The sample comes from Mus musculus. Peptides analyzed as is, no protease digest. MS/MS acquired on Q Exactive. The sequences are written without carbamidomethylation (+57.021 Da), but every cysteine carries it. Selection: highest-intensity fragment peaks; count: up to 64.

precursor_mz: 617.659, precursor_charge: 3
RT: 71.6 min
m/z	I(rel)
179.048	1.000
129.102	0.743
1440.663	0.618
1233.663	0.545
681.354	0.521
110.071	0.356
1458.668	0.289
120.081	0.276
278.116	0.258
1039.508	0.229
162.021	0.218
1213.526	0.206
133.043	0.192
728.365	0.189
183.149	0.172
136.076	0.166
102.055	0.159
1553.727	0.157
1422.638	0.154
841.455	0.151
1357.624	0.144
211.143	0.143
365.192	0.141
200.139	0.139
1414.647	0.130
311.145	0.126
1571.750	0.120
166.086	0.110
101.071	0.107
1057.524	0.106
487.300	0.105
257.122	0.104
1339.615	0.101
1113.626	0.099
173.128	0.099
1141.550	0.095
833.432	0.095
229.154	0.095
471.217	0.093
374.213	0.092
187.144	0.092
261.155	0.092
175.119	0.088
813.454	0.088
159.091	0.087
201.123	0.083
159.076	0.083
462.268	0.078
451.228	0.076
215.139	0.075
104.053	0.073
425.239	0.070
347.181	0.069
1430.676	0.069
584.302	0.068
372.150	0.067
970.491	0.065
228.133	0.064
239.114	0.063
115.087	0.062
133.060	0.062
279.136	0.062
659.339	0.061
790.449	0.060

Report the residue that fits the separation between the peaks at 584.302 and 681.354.
The two peaks differ by 97.052; this matches proline (P), residue mass 97.053.

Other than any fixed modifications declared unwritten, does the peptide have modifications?
None to report.

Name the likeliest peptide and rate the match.
NLRETNLESLPLVDTH (almost certain)

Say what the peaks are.
| m/z | ion |
|---|---|
| 681.354 | y6+ |
| 110.071 | immonium H |
| 1039.508 | b9-H2O+ |
| 728.365 | b6+ |
| 102.055 | immonium E |
| 841.455 | b7+ |
| 200.139 | a2+ |
| 1057.524 | b9+ |
| 257.122 | y2+ |
| 471.217 | y4+ |
| 813.454 | a7+ |
| 425.239 | internal PLVD |
| 584.302 | y5+ |
| 372.150 | y3+ |
| 970.491 | b8+ |
| 228.133 | b2+ |
| 239.114 | y2-H2O+ |

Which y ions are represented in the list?
y2, y3, y4, y5 and y6.

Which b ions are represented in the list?
b2, b6, b7, b8 and b9.

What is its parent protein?
Vimentin (Vim, P20152), residues 422 to 437.